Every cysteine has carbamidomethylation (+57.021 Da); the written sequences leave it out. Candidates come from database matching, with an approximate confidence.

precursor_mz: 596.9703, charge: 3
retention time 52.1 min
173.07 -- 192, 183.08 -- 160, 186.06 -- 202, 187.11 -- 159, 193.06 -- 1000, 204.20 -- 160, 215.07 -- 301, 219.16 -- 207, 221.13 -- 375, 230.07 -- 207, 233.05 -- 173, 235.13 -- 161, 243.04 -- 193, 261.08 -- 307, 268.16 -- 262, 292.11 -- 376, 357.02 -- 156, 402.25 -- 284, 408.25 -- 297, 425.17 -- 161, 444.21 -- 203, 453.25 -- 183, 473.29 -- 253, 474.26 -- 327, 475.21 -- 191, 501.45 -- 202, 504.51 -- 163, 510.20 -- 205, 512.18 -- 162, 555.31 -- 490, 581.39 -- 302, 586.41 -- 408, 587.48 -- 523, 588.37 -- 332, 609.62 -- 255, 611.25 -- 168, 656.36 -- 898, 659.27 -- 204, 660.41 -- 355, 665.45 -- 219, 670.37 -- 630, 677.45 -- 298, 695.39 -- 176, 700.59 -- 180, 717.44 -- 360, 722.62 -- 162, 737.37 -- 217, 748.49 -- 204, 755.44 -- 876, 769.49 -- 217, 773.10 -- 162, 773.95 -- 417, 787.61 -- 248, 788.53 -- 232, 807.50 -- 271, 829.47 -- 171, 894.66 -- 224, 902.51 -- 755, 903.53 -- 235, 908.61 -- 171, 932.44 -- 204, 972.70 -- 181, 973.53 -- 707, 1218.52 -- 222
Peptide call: LETQVWEAHNPLTDK(+8.01)
ID confidence: fair
Alternative assignments: nothing close
Peak annotations:
186.06: y3^2
215.07: a2
243.04: b2
581.39: y5
659.27: y11^2
677.45: y6-18
695.39: y6
773.95: y13^2
1218.52: y10

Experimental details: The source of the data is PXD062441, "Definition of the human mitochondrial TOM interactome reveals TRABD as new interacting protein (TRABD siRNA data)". The sample was obtained from Homo sapiens. Sample details: strain: HEK293 Flp-In T-REx; material: whole cell lysate; medium: SILAC DMEM high glucose with 10% dialyzed FBS; time: 72 h after siRNA transfection; silac mix: TRABD siRNA versus non-targeting siRNA. Enzyme used for proteolysis: trypsin. For these measurements the instrument was Orbitrap Ascend and fragmentation was done by HCD. Expect fragment mass errors of up to 0.5 m/z.